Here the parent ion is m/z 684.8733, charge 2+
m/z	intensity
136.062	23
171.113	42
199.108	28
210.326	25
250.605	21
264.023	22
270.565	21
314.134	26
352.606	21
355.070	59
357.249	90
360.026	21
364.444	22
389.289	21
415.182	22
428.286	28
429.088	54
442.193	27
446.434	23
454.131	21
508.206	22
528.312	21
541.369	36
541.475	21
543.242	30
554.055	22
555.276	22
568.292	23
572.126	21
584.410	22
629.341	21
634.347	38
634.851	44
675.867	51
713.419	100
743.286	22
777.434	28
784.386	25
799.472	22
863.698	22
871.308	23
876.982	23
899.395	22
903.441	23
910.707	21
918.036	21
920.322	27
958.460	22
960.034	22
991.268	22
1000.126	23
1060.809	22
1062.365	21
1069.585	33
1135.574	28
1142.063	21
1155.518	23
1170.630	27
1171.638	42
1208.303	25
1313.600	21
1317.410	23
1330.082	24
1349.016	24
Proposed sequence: TPTDQIGDLAPLK
ID confidence: 99%
Close rivals: none close
Formula: C60H101N15O21 | Calculated monoisotopic mass: 1367.7296 Da | Precursor mass error: +1.8 ppm | Share of listed intensity explained: 36% | Protein match: aspartate kinase (CHLRE_10g458500v5, A0A2K3DBP3) | Protein's organism: Chlamydomonas reinhardtii | Order taken from the database: G7-D8, P11-K13
Assignments:
ion	m/z
a2	171.113
b2	199.108
internal-PTD	314.134
y3	357.249
b4	415.182
y4	428.286
internal-PTDQ	442.193
y5	541.369
b5	543.242
internal-PTDQI	555.276
y12^2	634.347
y12^2 13C	634.851
prec-18^2	675.867
y7	713.419
y10	1069.585
y11	1170.630

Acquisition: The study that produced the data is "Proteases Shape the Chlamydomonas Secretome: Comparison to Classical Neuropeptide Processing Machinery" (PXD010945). The sample derives from Chlamydomonas reinhardtii. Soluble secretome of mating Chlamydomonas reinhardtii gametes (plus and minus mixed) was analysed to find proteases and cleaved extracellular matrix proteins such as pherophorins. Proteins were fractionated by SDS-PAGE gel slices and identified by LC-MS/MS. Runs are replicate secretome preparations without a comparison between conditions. Conditions of this sample: material: soluble secretome of mating gametes; extract: SDS-PAGE gel slice, tryptic digest. Digest: trypsin. Data acquired on Orbitrap Fusion.